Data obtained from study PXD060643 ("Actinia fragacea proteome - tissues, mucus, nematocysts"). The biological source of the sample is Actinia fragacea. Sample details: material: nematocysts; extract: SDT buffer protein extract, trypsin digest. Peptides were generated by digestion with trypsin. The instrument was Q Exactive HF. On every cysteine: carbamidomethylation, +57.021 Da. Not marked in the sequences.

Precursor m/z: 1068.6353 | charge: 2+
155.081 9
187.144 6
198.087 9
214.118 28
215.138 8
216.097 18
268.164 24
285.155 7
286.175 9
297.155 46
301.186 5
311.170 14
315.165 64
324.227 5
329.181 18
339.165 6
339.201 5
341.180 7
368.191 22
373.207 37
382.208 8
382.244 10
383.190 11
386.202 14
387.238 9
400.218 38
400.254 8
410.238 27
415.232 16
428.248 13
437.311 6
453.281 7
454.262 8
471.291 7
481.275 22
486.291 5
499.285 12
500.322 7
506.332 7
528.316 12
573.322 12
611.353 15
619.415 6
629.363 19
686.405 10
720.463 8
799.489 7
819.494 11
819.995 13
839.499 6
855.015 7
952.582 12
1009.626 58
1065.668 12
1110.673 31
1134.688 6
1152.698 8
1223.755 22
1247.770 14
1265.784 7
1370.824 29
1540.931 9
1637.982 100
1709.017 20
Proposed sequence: VNTIAPGLFLTPLLLSLPEK (99%)
Formula: C102H170N22O27
Precursor mass error: -2.1 ppm
Share of listed intensity explained: 79%
Backbone bonds with an ion: 14 of 19
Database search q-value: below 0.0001
Source protein: 3-hydroxyacyl-CoA dehydrogenase type-2 (LOC116304314, A0A6P8ISE0)
Neutral mass: 2135.256 Da
Peak assignments:
155.081 9 internal PG
187.144 6 internal TI-CO
198.087 9 internal NT-H2O
214.118 28 b2
215.138 8 internal TI
216.097 18 internal NT
268.164 24 internal PGL
285.155 7 ?
286.175 9 internal TIA
297.155 46 b3-H2O
301.186 5 ?
311.170 14 internal NTI-H2O
315.165 64 b3
324.227 5 internal PLL
329.181 18 internal NTI
339.165 6 ?
339.201 5 internal IAPG
341.180 7 ?
368.191 22 ?
373.207 37 y3
382.208 8 ?
382.244 10 ?
383.190 11 ?
386.202 14 ?
387.238 9 ?
400.218 38 internal NTIA
400.254 8 a4
410.238 27 b4-H2O
415.232 16 internal PGLF
428.248 13 b4
437.311 6 internal PLLL
453.281 7 ?
454.262 8 ?
471.291 7 a5
481.275 22 b5-H2O
486.291 5 y4
499.285 12 b5
500.322 7 ?
506.332 7 ?
528.316 12 internal PGLFL
573.322 12 y5
611.353 15 ?
619.415 6 ?
629.363 19 internal PGLFLT
686.405 10 y6
720.463 8 ?
799.489 7 y7
819.494 11 y15++
819.995 13 y15++ M+1
839.499 6 ?
855.015 7 y16++
952.582 12 ?
1009.626 58 y9
1065.668 12 ?
1110.673 31 y10
1134.688 6 ?
1152.698 8 ?
1223.755 22 y11
1247.770 14 ?
1265.784 7 ?
1370.824 29 y12
1540.931 9 y14
1637.982 100 y15
1709.017 20 y16